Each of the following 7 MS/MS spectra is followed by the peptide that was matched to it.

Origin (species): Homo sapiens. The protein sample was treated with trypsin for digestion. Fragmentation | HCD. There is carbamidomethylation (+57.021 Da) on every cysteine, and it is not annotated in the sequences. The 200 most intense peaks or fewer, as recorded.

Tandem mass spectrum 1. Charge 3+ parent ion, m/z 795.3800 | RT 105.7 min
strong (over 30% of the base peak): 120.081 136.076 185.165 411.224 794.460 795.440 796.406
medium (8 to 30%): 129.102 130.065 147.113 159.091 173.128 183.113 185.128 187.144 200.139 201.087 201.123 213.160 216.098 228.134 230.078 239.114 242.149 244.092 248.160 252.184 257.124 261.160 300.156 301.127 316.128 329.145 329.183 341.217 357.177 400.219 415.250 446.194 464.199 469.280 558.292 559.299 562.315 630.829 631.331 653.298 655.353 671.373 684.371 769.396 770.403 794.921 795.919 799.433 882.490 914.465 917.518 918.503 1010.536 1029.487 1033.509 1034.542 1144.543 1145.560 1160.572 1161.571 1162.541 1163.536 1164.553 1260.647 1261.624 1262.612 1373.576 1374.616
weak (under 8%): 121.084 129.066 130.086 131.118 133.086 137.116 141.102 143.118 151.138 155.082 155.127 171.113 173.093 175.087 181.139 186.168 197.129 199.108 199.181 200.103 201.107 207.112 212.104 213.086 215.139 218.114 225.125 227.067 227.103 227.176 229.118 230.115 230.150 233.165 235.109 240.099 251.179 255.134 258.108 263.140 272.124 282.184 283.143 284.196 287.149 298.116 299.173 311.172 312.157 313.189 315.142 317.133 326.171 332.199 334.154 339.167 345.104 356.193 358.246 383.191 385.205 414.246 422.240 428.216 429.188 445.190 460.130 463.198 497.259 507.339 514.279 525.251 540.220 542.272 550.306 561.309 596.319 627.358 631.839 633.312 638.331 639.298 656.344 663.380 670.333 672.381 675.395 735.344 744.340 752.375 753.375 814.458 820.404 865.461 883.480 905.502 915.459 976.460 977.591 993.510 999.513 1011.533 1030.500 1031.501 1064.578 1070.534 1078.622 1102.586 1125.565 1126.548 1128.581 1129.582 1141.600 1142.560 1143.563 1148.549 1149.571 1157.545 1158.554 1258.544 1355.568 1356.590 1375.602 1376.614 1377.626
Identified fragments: 120.081: imm. F; 185.165: a2; 411.224: y3; 136.076: imm. Y; 558.292: y4; 213.160: b2; 769.396: b6; 248.160: y2; 341.217: b3; 159.091: imm. W; 469.280: b4; 655.353: b5; 882.490: b7; 1373.576: y11; 147.113: y1; 400.219: y6^2; 1029.487: y8; 129.102: y1-18; 1010.536: b8; 770.403: b6 M+1; 799.433: y6; 914.465: y7; 357.177: int LQD; 671.373: y5; 559.299: y4 M+1; 130.086: y1-17; 356.193: int VQQ; 752.375: b6-17; 1011.533: b8 M+1; 865.461: b7-17; 638.331: b5-17; 627.358: a5; 1258.544: y10; 121.084: imm. F M+1; 345.104: int DND; 672.381: y5 M+1; 230.150: y2-18; 1355.568: y11-18; 542.272: int VQQW; 186.168: a2 M+1; 753.375: b6-17 M+1; 993.510: b8-17; 429.188: int QWN; 1125.565: b9; 460.130: int DNDD
Peptide call: IVQQWNLQDNDDDQLFYTK via the M+1 peak
Assignment confidence: good

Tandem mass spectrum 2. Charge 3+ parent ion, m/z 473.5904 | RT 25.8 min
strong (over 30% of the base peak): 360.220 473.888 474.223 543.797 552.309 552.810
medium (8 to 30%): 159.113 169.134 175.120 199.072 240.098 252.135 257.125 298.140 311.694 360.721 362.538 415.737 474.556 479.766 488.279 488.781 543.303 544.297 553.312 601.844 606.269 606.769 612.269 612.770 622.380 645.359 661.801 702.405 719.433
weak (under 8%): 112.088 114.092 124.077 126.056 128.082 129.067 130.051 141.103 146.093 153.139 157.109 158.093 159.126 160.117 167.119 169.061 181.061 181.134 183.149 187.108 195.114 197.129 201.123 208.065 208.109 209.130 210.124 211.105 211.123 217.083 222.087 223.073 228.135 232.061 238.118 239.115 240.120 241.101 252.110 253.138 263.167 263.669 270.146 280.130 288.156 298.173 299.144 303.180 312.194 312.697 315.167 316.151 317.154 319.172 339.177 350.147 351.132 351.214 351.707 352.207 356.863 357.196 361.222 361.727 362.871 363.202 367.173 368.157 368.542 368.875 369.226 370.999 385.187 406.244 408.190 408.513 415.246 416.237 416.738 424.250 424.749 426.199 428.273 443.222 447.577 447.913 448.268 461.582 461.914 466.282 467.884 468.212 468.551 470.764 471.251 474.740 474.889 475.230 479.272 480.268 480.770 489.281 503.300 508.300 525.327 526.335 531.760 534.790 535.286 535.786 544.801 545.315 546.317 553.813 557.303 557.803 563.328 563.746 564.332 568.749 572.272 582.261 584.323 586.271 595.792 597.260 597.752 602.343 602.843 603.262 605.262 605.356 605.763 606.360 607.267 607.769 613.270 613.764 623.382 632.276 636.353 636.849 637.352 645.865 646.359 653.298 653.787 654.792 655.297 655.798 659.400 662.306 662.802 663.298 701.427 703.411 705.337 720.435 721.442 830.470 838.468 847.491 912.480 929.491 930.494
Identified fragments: 552.309: y9^2; 543.797: y9-17^2; 360.220: y6^2; 552.810: y9^2 M+1; 488.279: y8^2; 544.297: y9-17^2 M+1; 719.433: y6; 479.766: y8-17^2; 159.113: int SV-28; 601.844: y10^2; 553.312: y9^2 M+2; 645.359: y11^2; 311.694: y5^2; 360.721: y6^2 M+1; 298.140: b3-18; 175.120: y1; 415.737: y7-17^2; 199.072: b2-18; 488.781: y8^2 M+1; 257.125: int QQ; 622.380: y5; 702.405: y6-17; 602.343: y10^2 M+1; 480.268: y8-17^2 M+1; 544.801: y9-17^2 M+2; 525.327: y4; 720.435: y6 M+1; 645.865: y11^2 M+1; 424.250: y7^2; 263.167: y4^2; 361.222: y6^2 M+2; 288.156: a3; 416.237: y7-17^2 M+1; 351.707: y6-17^2; 187.108: int SV; 316.151: b3; 605.356: y5-17; 385.187: int QQQ; 489.281: y8^2 M+2; 351.214: int PPR; 312.194: y5^2 M+1; 217.083: b2; 553.813: y9^2 M+3; 228.135: int VQ; 508.300: y4-17; 623.382: y5 M+1; 424.749: y7^2 M+1; 703.411: y6-17 M+1; 602.843: y10^2 M+2; 428.273: y3; 847.491: y7; 368.542: y9^3; 636.849: y11-17^2; 130.051: b1; 167.119: int PP-28; 426.199: b4-18; 112.088: imm. R-17; 315.167: int SVQ; 195.114: int PP; 636.353: y11-18^2; 480.770: y8-17^2 M+2; 448.268: int PPPR; 352.207: y6-17^2 M+1; 637.352: y11-17^2 M+1; 606.360: y5-17 M+1; 160.117: int SV-28 M+1; 303.180: y5-17^2; 416.738: y7-17^2 M+2; 526.335: y4 M+1; 299.144: b3-18 M+1; 830.470: y7-17; 157.109: y1-18; 721.442: y6 M+2; 158.093: y1-17; 368.875: y9^3 M+1; 572.272: b5; 312.697: y5^2 M+2; 263.669: y4^2 M+1; 361.727: y6^2 M+3; 317.154: b3 M+1
Peptide call: [Acetyl]-SSVQQQPPPPRR
Assignment confidence: firm

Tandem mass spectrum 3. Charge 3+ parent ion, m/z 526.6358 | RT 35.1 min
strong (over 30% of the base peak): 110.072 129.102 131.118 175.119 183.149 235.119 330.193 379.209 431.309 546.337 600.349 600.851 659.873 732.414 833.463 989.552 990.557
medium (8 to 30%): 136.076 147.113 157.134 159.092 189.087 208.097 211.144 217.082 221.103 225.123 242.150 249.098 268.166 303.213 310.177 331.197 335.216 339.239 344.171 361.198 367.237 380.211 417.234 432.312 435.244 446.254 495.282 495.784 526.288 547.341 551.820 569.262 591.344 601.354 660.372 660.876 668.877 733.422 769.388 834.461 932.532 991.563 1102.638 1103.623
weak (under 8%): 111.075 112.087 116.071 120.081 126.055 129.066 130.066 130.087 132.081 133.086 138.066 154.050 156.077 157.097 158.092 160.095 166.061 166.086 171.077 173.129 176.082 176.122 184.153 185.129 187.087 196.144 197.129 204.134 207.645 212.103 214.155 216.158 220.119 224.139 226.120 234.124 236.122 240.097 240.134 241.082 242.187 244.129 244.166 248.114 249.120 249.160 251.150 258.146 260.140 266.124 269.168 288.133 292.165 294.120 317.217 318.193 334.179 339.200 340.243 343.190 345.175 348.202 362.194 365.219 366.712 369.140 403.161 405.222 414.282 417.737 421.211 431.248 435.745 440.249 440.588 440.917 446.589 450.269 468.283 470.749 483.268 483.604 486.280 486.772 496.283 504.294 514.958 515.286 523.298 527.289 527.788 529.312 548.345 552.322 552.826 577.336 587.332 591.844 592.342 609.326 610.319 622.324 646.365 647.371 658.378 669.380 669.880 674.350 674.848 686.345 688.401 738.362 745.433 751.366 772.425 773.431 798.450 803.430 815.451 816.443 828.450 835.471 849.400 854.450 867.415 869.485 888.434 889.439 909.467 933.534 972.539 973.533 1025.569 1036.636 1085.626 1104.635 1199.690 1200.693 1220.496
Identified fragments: 110.072: imm. H; 175.119: y1; 431.309: y3; 989.552: y8; 235.119: int HP; 833.463: y6; 129.102: int GV-28; 183.149: int PL-28; 600.349: y10^2; 600.851: y10^2 M+1; 732.414: y5; 990.557: y8 M+1; 379.209: b3; 546.337: y4; 659.873: y11-18^2; 159.092: imm. W; 660.372: y11-18^2 M+1; 225.123: b2-17; 268.166: int PLG; 361.198: b3-18; 211.144: int PL; 242.150: b2; 834.461: y6 M+1; 601.354: y10^2 M+2; 495.282: y8^2; 1102.638: y9; 432.312: y3 M+1; 303.213: y2; 417.234: y6^2; 733.422: y5 M+1; 551.820: y9^2; 547.341: y4 M+1; 495.784: y8^2 M+1; 367.237: int PLGV; 991.563: y8 M+2; 380.211: b3 M+1; 660.876: y11-18^2 M+2; 668.877: y11^2; 446.254: y11^3; 932.532: y7; 591.344: y10-18^2; 216.158: y3^2; 446.589: y11^3 M+1; 591.844: y10-18^2 M+1; 1200.693: y10 M+1; 815.451: y6-18; 669.380: y11^2 M+1; 1199.690: y10; 496.283: y8^2 M+2; 745.433: b7; 236.122: int HP M+1; 260.140: int TW-28; 207.645: y3-17^2; 646.365: b6; 184.153: int PL-28 M+1; 366.712: y5^2; 835.471: y6 M+2; 816.443: y6-17; 417.737: y6^2 M+1; 288.133: int TW; 403.161: int TWD; 552.322: y9^2 M+1; 112.087: imm. R-17; 111.075: imm. H M+1; 647.371: b6 M+1; 592.342: y10-18^2 M+2; 244.129: int DK; 548.345: y4 M+2; 160.095: imm. W M+1; 269.168: int PLG M+1; 414.282: y3-17; 933.534: y7 M+1; 669.880: y11^2 M+2; 348.202: int HPL; 157.097: int GV; 486.772: y8-17^2; 214.155: a2; 158.092: y1-17; 258.146: int GVT; 468.283: int PLGVT; 552.826: y9^2 M+2; 405.222: int HPLG; 176.122: y1 M+1; 224.139: b2-18; 240.134: int GVT-18; 266.124: int QH; 529.312: y4-17
Peptide call: LQHPLGVTWDKKR
Assignment confidence: firm

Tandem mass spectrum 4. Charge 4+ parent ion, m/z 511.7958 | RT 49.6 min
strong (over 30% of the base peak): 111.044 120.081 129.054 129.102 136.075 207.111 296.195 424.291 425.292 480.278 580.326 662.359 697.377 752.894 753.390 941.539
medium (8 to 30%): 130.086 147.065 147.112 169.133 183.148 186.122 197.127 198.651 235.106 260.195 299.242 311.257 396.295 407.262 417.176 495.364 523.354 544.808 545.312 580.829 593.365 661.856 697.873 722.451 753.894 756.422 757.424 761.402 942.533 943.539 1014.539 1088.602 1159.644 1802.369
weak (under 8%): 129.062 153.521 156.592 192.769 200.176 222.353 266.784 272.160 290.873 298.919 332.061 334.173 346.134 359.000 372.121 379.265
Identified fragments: 424.291: b4; 136.075: imm. Y; 752.894: y13-17^2; 129.102: y1-18; 941.539: y8; 580.326: y10^2; 697.377: y12^2; 480.278: y4; 207.111: int AY-28; 120.081: imm. F; 296.195: int VPV; 425.292: b4 M+1; 753.390: y13-17^2 M+1; 235.106: int AY; 544.808: y9^2; 756.422: y6; 147.112: y1; 753.894: y13-17^2 M+2; 1088.602: y9; 697.873: y12^2 M+1; 580.829: y10^2 M+1; 523.354: b5; 407.262: b4-17; 495.364: a5; 197.127: int VP; 545.312: y9^2 M+1; 396.295: a4; 260.195: y2; 1159.644: y10; 130.086: y1-17; 761.402: y13^2; 661.856: y11^2; 722.451: b7; 169.133: int VP-28; 757.424: y6 M+1; 186.122: int GK; 593.365: y5; 334.173: int YLG; 200.176: a2
Peptide call: KVPVVQAYAFGKYLGYLK
Assignment confidence: firm

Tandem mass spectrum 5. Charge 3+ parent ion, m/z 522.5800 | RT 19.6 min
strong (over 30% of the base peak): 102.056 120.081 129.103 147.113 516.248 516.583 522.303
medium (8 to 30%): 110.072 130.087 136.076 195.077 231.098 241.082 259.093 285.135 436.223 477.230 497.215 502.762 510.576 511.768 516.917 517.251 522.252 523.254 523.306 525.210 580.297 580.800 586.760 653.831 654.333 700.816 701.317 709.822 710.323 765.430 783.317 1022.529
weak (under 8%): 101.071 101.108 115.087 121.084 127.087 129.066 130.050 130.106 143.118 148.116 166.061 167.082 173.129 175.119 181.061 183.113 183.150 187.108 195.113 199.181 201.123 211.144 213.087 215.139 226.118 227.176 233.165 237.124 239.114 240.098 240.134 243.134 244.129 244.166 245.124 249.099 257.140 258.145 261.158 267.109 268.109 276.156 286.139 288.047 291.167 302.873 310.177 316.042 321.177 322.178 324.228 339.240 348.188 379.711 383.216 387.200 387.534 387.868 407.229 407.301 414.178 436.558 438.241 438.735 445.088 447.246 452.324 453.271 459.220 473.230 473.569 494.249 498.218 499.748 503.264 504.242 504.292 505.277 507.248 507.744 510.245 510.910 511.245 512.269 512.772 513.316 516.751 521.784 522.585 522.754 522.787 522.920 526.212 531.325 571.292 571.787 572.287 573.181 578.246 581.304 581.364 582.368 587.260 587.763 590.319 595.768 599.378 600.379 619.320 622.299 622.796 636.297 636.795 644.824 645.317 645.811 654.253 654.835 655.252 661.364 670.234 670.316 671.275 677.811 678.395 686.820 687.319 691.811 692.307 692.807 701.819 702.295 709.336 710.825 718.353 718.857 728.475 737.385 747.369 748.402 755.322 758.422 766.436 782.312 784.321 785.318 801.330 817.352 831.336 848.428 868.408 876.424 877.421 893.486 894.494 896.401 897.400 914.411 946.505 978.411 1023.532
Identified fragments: 516.248: precursor-18^3; 129.103: y1-18; 516.583: precursor-18^3 M+1; 120.081: imm. F; 102.056: a1; 147.113: y1; 580.297: y9^2; 110.072: imm. H; 130.087: y1-17; 522.252: precursor^3; 516.917: precursor-18^3 M+2; 653.831: y10^2; 231.098: a2; 700.816: b11-18^2; 580.800: y9^2 M+1; 783.317: b6-18 M+1; 285.135: int FH; 709.822: b11^2; 701.317: b11-18^2 M+1; 586.760: b9-18^2; 654.333: y10^2 M+1; 1022.529: y8; 436.223: y10^3; 259.093: b2; 241.082: b2-18; 511.768: y8^2; 710.323: b11^2 M+1; 765.430: y6; 502.762: y8-18^2; 525.210: b4-18; 517.251: precursor-18^3 M+3; 258.145: y2-18; 267.109: int HE; 436.558: y10^3 M+1; 387.200: y9^3; 893.486: y7; 654.253: b5-18; 701.819: b11-18^2 M+2; 587.260: b9-18^2 M+1; 784.321: b6-18 M+2; 1023.532: y8 M+1; 276.156: y2; 636.297: b10-18^2; 257.140: int FH-28; 387.534: y9^3 M+1; 581.304: y9^2 M+2; 447.246: y7^2; 654.835: y10^2 M+2; 503.264: y8-18^2 M+1; 782.312: b6-18; 718.353: y11^2; 512.269: y8^2 M+1; 678.395: y5; 414.178: int EFH; 101.071: imm. Q; 531.325: y4; 571.787: y9-17^2; 645.317: y10-17^2; 710.825: b11^2 M+2; 130.106: y1-18 M+1; 766.436: y6 M+1; 571.292: y9-18^2; 661.364: y5-17; 718.857: y11^2 M+1; 121.084: imm. F M+1; 438.735: y7-17^2; 748.402: y6-17; 239.114: int HE-28; 655.252: b5-18 M+1; 636.795: b10-18^2 M+1; 286.139: int FH M+1; 587.763: b9-18^2 M+2; 522.585: precursor^3 M+1; 526.212: b4-18 M+1; 387.868: y9^3 M+2; 148.116: y1 M+1; 513.316: y4-18; 383.216: y6^2; 249.099: int HE-18; 438.241: y7-18^2; 522.920: precursor^3 M+2; 595.768: b9^2; 512.772: y8^2 M+2; 101.108: imm. K; 785.318: b6-18 M+3; 644.824: y10-18^2; 894.494: y7 M+1; 572.287: y9-17^2 M+1
Peptide call: EEFHEQSFRVEK via the M+1 peak
Assignment confidence: good

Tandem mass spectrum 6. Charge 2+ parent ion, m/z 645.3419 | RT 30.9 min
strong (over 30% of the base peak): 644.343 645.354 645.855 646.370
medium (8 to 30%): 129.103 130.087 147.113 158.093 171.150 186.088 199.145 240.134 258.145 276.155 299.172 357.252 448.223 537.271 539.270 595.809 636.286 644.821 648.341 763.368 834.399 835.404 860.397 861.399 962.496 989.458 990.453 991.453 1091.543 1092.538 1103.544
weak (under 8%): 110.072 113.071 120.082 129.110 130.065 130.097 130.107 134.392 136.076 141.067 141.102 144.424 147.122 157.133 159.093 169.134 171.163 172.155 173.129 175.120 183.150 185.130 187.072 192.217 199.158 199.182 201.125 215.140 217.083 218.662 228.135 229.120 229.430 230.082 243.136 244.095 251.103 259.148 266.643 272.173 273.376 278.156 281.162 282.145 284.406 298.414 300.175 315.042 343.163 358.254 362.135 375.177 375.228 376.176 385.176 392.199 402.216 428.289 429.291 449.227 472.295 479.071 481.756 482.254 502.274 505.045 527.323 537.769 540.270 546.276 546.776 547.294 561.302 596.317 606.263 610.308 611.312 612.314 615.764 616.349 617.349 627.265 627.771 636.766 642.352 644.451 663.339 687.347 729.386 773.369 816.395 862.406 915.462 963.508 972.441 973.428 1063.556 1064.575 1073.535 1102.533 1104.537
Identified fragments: 171.150: a2; 129.103: y1-18; 834.399: y7; 1091.543: y9; 147.113: y1; 199.145: b2; 258.145: y2-18; 276.155: y2; 595.809: y10^2; 962.496: y8; 1092.538: y9 M+1; 835.404: y7 M+1; 763.368: y6; 130.087: y1-17; 537.271: y9-18^2; 648.341: y5; 481.756: y8^2; 915.462: b8; 1073.535: y9-18; 375.228: y3; 482.254: y8^2 M+1; 546.276: y9^2; 816.395: y7-18; 546.776: y9^2 M+1; 642.352: b6; 729.386: b7; 537.769: y9-18^2 M+1; 527.323: b5; 561.302: y4; 159.093: imm. W; 172.155: a2 M+1; 259.148: y2-18 M+1
Peptide call: VVEKADSWVEK
Assignment confidence: firm

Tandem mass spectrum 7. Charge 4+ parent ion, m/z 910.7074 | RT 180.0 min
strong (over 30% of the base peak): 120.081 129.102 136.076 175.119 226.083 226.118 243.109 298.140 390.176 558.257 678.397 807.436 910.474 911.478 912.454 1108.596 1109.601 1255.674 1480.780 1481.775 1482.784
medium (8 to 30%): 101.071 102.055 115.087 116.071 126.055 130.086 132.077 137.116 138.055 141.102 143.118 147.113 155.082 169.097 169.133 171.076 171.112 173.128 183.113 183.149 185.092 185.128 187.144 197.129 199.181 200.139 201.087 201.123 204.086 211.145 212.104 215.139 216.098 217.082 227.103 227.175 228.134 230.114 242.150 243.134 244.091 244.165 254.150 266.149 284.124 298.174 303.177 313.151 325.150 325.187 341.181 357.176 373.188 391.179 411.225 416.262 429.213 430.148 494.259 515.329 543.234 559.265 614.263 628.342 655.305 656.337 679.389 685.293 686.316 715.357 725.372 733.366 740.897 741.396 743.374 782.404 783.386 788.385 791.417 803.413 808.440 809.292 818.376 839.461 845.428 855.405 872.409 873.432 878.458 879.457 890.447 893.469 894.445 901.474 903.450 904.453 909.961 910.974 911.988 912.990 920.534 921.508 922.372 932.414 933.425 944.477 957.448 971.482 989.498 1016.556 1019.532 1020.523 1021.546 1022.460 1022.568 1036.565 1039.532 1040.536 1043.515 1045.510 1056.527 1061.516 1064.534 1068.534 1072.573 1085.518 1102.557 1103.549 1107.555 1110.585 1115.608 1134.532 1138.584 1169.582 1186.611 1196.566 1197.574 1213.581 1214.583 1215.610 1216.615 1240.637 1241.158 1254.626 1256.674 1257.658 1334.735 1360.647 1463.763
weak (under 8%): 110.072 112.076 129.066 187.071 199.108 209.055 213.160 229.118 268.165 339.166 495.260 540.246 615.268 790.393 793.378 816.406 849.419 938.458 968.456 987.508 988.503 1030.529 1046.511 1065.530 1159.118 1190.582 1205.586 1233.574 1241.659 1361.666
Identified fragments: 243.109: b2; 1480.780: y12; 175.119: y1; 1481.775: y12 M+1; 120.081: imm. F; 136.076: imm. Y; 1108.596: y9; 807.436: y6; 390.176: b3; 1255.674: y10; 298.140: int PAE; 558.257: int PAELM[Oxidation]; 1109.601: y9 M+1; 226.083: b2-17; 678.397: y5; 1482.784: y12 M+2; 1256.674: y10 M+1; 808.440: y6 M+1; 932.414: b9; 920.534: y7; 101.071: imm. Q; 266.149: int PPA; 818.376: b7; 1019.532: y17^2; 741.396: y12^2 M+1; 411.225: int PAEL; 416.262: y3; 933.425: b9 M+1; 1045.510: b10; 740.897: y12^2; 102.055: imm. E; 391.179: b3 M+1; 1360.647: b13; 628.342: y10^2; 515.329: y4; 429.213: int PPAY; 559.265: int PAELM[Oxidation] M+1; 373.188: int QFP; 1463.763: y12-17; 1254.626: y21^2; 228.134: int GGI; 303.177: y2; 1046.511: b10 M+1; 790.393: a7
Peptide call: NQFPPAYGGISEVNQPAELM[Oxidation]PQFSTIEYVIQR
Assignment confidence: firm